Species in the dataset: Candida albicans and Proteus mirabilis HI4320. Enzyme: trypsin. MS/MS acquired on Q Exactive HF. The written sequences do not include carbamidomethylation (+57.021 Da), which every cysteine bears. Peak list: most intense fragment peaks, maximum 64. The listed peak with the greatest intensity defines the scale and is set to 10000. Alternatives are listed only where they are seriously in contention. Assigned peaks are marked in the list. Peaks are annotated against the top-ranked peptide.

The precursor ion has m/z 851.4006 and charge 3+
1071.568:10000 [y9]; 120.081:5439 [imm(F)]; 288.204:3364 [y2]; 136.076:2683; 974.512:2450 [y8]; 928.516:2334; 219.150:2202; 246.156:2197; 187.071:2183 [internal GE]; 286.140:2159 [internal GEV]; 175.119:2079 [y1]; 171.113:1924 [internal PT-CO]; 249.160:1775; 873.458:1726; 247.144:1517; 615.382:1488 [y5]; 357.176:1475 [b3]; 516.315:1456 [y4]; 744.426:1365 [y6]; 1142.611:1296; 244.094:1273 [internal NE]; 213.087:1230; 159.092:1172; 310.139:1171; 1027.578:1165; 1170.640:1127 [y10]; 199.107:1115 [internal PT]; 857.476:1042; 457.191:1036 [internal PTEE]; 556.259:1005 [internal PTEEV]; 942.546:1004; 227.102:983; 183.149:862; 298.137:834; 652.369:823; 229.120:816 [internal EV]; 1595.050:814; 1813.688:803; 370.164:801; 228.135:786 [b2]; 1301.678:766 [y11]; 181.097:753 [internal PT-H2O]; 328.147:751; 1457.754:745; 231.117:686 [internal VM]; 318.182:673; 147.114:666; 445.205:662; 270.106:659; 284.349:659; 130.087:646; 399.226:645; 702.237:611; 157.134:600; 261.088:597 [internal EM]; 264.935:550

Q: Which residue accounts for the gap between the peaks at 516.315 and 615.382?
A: With a residue mass of 99.068, valine (V) matches the gap of 99.067.

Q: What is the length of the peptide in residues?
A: Length: 22 residues.

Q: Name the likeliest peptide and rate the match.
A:
1. LNEMEDSFGEVMVPTEEVVEIR, probability 99%